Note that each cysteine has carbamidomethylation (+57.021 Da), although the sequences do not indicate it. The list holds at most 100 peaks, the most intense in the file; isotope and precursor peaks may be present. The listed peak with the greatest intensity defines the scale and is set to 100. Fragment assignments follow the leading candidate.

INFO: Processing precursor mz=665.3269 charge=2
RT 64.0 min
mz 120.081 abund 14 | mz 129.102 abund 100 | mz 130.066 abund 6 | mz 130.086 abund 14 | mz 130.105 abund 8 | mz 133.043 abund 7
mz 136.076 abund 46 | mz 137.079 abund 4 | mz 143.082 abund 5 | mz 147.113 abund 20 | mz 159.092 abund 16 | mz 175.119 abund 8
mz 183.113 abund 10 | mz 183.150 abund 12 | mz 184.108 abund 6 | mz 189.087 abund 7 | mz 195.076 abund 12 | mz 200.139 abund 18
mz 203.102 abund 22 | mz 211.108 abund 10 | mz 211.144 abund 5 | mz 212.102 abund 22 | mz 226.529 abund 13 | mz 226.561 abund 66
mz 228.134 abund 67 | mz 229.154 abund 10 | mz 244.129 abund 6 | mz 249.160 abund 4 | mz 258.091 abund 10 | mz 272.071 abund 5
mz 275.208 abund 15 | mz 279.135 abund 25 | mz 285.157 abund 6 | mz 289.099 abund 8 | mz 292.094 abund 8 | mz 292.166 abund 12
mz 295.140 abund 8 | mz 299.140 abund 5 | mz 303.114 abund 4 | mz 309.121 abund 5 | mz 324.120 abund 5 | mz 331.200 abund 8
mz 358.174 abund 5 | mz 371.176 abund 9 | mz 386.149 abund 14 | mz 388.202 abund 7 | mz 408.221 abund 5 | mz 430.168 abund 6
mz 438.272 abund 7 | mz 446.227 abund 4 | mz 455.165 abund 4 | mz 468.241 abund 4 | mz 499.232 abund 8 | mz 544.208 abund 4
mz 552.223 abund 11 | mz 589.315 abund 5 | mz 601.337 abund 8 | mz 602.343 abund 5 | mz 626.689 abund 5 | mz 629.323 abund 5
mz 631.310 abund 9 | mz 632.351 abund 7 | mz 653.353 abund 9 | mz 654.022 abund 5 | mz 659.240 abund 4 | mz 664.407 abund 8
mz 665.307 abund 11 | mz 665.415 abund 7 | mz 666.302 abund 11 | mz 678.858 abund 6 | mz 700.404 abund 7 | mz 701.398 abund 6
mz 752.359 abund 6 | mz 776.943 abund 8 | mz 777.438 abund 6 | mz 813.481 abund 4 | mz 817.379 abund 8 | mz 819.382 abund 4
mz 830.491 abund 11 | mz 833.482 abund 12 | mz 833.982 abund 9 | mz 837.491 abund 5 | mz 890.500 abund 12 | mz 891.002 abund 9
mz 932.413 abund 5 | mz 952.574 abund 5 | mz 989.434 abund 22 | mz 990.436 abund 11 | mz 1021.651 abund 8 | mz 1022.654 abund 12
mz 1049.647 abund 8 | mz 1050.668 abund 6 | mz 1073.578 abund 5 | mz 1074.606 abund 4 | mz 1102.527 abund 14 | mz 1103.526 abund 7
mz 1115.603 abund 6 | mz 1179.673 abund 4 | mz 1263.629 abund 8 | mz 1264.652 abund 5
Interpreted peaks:
| m/z | ion |
|---|---|
| 203.102 | y2 +PS |
| 331.200 | y3 +K |
| 446.227 | y4 +D |
| 631.310 | y6 +AN |
| 817.379 | y7 +W |
| 932.413 | y8 +D |
| 989.434 | y9 +G |
| 1102.527 | y10 +I |
| 228.134 | b2 +IN |
| 211.108 | b2-NH3 |
| 752.359 | b7-H2O |
| 200.139 | a2 |
| 285.157 | internal-NIG |
| 358.174 | internal-NDK |
| 159.092 | imm. W |
| 990.436 | y9 isotope |
| 1103.526 | y10 isotope |
Top candidate: INIGDWANDKPS, 0.99
Elemental formula: C58H88N16O20 | Precursor error: +2.4 ppm | Explained intensity: 21% | Bonds covered: 8 of 11 | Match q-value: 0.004 | Species: Fervidobacterium changbaicum | Measured neutral mass: 1328.639 Da | Specificity: one end was not made by the enzyme

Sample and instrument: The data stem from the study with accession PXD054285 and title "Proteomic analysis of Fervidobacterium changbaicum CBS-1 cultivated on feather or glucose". The sample under study is from Fervidobacterium changbaicum. Experimental condition: strain: CBS-1; genome: CP026721. Enzymatic digestion was performed using trypsin. The instrument was Orbitrap Exploris 480.